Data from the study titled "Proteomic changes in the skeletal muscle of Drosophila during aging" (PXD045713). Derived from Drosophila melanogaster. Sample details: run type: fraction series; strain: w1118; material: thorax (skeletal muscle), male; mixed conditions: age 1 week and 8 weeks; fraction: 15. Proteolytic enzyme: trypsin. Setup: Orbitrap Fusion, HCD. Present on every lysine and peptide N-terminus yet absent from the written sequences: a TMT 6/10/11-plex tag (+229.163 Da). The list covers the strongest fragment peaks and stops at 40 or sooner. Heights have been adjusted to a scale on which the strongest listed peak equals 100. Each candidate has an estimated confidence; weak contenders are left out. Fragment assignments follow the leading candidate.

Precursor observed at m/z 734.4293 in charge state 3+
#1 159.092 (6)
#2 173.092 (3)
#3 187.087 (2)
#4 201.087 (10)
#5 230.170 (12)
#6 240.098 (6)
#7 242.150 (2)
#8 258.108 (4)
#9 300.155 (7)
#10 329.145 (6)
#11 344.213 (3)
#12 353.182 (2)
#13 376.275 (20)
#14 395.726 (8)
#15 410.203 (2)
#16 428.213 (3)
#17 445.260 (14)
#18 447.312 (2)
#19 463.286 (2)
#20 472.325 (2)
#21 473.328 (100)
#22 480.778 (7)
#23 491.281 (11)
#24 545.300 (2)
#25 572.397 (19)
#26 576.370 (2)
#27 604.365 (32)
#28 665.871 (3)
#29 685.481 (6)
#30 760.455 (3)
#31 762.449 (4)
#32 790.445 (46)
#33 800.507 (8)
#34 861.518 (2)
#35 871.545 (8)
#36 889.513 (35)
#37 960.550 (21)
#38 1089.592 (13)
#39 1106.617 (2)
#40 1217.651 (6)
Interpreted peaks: y1 +K 376.28; y2 +P 473.33; y3 +V 572.40; y4 +I 685.48; y5 +D 800.51; y6 +A 871.55; b1 +N 344.21; b2 +F 491.28; b3 +I 604.37; b4 +W 790.45; b5 +V 889.51; b6 +A 960.55; b7 +E 1089.59; b8 +Q 1217.65; a2 463.29; a3 576.37; a4 762.45; a5 861.52; internal-AE-28 173.09; internal-AE 201.09; internal-EQ-18 240.10; internal-QL 242.15; internal-EQ 258.11; internal-VAE 300.16; internal-AEQ 329.15; internal-VAEQ 428.21; imm. W 159.09; whole tag 230.17
Candidate peptides:
- NFIWVAEQLADIVPK (prob. 0.99)
Monoisotopic mass: 2200.2662 Da
Precursor mass error: -0.0 ppm
Matched intensity: 89%
Cleavages seen: 14 of 14
Protein: Bifunctional phosphoribosylaminoimidazole carboxylase/phosphoribosylaminoimidazole succinocarboxamide synthetase (Paics, Q9I7S8)
Organism: Drosophila melanogaster
Precursor neutral mass: 2200.266 Da